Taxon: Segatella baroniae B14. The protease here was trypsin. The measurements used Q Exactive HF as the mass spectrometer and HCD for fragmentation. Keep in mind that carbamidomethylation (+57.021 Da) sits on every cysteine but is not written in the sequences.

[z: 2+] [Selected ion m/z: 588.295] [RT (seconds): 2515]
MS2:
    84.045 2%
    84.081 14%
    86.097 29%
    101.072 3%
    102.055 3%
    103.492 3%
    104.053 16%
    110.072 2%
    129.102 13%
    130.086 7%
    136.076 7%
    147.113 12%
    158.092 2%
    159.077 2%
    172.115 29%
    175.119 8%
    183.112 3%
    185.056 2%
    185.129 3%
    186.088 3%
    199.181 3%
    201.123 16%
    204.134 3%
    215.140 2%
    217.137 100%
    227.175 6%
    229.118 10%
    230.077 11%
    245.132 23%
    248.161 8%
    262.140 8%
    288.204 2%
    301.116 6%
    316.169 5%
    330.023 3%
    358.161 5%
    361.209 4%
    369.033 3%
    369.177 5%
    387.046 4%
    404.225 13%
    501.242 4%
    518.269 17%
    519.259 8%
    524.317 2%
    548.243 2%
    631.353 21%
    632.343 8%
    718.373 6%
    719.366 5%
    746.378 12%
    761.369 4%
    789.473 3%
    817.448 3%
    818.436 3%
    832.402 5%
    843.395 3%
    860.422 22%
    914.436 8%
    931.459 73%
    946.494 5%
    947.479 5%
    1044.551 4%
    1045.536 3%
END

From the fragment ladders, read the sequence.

Precursor: m/z 588.295; charge: 2+; neutral mass: 1174.575 Da.

Reading the y ions from the C-terminus, with water plus a proton (19.018) as the start:
y1 175.119: +156.101 = R
y? 404.225: +229.106 = a gap, perhaps Q + T
y? 518.269: +114.044 = N
y? 631.353: +113.084 = L/I
y? 746.378: +115.025 = D
y? 860.422: +114.044 = N
y? 931.459: +71.037 = A
y? 1044.551: +113.092 = L/I
What remains between the final y ion and the whole peptide (MH+)? 131.03 = M

b series, reading in from the N-terminus, initial value a proton (1.007):
b2 245.132: +244.125 = a gap, perhaps F + P, or L/I + M
b3 316.169: +71.037 = A

Together the steps give MLANDLN[gap 229.106]R, with each open stretch written as its mass. Read L as L or I.

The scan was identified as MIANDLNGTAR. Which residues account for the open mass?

GTA accounts for the 229.106 gap (calc. 229.106).
The peptide's calculated mass is 1174.576 Da.

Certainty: 99%
Peak identities:
m/z 175.12: y1
m/z 404.23: y4
m/z 518.27: y5
m/z 631.35: y6
m/z 746.38: y7
m/z 860.42: y8
m/z 931.46: y9
m/z 1044.55: y10
m/z 245.13: b2
m/z 316.17: b3
m/z 158.09: y1-NH3
m/z 501.24: y5-NH3
m/z 843.40: y8-NH3
m/z 914.44: y9-NH3
m/z 217.14: a2
m/z 159.08: int GT
m/z 185.13: int IA
m/z 186.09: int AN
m/z 201.12: int DL-CO
m/z 229.12: int DL
m/z 230.08: int ND
m/z 301.12: int AND
m/z 86.10: L/I immonium
m/z 104.05: M immonium